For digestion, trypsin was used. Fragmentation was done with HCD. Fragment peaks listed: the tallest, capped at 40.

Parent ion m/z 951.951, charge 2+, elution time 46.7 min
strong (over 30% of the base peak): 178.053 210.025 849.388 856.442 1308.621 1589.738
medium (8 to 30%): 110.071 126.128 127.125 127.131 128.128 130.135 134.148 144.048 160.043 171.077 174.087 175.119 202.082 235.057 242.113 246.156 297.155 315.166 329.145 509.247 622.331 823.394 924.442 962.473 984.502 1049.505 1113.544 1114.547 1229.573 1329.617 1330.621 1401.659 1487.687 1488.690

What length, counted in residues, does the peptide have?
It has 17 residues.

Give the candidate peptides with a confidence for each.
1. NSITSATDEQPHIGNYR - 99%

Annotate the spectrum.
110.071 imm H; 174.087 a_2+; 175.119 y_1+; 202.082 b_2+; 297.155 b_3-H2O+; 315.166 b_3+; 509.247 y_4+; 622.331 y_5+; 856.442 y_7+; 984.502 y_8+; 1113.544 y_9+; 1114.547 y_9+ 13C; 1329.617 y_11+; 1487.687 y_13+